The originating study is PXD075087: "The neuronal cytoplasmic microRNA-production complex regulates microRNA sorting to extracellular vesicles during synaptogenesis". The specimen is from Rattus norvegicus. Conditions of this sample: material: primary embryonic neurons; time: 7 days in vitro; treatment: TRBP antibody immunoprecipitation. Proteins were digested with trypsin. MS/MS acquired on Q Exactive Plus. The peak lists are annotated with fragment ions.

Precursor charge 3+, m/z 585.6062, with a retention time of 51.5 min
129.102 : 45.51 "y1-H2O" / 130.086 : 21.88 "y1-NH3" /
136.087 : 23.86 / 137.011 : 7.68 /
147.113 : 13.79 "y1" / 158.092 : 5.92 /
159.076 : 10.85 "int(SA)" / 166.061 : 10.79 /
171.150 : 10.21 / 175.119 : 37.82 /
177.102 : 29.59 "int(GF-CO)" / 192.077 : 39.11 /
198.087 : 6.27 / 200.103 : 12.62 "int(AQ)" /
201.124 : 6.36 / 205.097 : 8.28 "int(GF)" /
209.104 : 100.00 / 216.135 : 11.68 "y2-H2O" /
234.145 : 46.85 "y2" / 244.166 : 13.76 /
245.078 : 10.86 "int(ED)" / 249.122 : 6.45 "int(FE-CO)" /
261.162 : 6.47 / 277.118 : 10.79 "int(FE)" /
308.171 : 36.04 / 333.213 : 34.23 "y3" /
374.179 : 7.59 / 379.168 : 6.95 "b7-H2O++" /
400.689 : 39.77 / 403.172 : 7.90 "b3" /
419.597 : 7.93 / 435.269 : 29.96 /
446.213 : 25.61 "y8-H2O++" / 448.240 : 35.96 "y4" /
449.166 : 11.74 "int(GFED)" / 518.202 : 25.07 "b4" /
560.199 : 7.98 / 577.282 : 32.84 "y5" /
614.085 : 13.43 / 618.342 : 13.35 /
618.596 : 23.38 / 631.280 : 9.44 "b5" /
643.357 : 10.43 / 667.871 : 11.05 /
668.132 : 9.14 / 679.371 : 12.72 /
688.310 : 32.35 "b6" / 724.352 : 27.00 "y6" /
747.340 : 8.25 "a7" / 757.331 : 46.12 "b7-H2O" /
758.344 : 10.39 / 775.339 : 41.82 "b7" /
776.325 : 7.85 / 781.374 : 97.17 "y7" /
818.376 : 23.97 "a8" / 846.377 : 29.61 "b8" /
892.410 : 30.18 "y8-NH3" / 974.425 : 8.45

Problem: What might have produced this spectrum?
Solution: MDRDLGSAQGFEDVSK
How sure: 99%
Could also be: nothing close